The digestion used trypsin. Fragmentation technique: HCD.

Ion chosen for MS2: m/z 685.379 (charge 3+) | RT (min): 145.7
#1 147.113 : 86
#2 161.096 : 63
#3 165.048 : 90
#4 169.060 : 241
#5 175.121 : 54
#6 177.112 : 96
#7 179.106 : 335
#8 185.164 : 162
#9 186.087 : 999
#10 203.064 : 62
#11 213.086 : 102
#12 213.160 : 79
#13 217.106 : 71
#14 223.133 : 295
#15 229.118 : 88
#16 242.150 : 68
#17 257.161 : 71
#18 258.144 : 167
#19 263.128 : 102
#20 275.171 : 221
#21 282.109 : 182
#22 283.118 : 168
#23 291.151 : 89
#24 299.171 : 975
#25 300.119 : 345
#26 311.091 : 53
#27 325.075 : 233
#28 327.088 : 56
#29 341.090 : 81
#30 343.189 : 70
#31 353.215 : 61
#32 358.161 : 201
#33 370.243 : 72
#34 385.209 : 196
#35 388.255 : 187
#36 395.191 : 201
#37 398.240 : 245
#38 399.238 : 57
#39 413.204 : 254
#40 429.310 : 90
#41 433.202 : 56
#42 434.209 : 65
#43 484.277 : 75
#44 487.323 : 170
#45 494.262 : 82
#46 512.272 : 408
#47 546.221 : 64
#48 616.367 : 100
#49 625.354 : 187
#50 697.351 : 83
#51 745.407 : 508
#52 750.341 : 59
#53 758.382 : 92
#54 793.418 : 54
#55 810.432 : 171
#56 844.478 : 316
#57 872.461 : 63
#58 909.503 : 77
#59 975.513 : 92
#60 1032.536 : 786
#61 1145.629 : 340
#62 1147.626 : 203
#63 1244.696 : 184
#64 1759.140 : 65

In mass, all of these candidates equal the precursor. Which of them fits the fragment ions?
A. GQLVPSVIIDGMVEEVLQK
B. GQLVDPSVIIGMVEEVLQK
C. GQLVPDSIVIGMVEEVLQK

C
Per candidate, the matched b and y ions number 12 for A, 15 for B and 17 for C.

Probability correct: 99%
Peak labels:
- 147.113: y1
- 169.060: b2-NH3
- 185.164: int. LV-CO
- 186.087: b2
- 203.064: int. DS
- 213.086: int. PD
- 213.160: int. LV
- 229.118: int. VE
- 242.150: int. QL
- 257.161: y2-H2O
- 258.144: y2-NH3
- 275.171: y2
- 282.109: int. PDS-H2O
- 299.171: b3
- 300.119: int. PDS
- 358.161: int. VEE
- 370.243: y3-H2O
- 388.255: y3
- 398.240: b4
- 413.204: int. PDSI
- 487.323: y4
- 512.272: int. PDSIV
- 616.367: y5
- 625.354: int. PDSIVI
- 697.351: b7
- 745.407: y6
- 810.432: b8
- 844.478: y7
- 909.503: b9
- 975.513: y8
- 1032.536: y9
- 1145.629: y10
- 1244.696: y11